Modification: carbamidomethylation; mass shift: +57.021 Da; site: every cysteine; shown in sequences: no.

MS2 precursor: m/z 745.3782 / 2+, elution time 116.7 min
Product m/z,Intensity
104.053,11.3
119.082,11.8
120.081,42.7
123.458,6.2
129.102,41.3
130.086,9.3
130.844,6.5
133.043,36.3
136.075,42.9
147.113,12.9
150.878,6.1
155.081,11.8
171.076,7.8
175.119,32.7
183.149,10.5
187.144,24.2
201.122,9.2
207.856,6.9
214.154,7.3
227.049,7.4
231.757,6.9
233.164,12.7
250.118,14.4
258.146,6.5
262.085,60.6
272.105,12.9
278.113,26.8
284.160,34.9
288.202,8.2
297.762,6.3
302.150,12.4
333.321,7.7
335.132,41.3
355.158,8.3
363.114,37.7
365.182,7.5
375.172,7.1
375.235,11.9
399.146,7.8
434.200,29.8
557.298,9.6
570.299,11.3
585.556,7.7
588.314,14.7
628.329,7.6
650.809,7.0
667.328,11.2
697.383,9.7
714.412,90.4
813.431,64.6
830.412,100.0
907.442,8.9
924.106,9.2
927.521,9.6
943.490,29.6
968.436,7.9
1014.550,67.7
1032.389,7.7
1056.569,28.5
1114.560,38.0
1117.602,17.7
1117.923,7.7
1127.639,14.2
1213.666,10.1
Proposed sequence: MACLSNVPIESLR
Confidence in the match: almost certain
Calculated mass: 1488.7429 Da
Error: -0.7 ppm
Matched intensity: 25%
Bonds covered: 7 of 12
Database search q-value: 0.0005
Order not fixed by the main ion series: M1-C3, N6-V7, P8-E10
Fragment ions: M immonium = 104.053, C(cam) immonium = 133.043, y1 = 175.119, y2 = 288.202, b3 = 363.114, y3 = 375.235, y6-NH3 = 697.383, y6 = 714.412, y8 = 927.521, y9 = 1014.550, y10 = 1127.639

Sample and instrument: The sample originates from Mus musculus. The proteins had been digested by trypsin. Acquisition: HCD on Q Exactive Plus.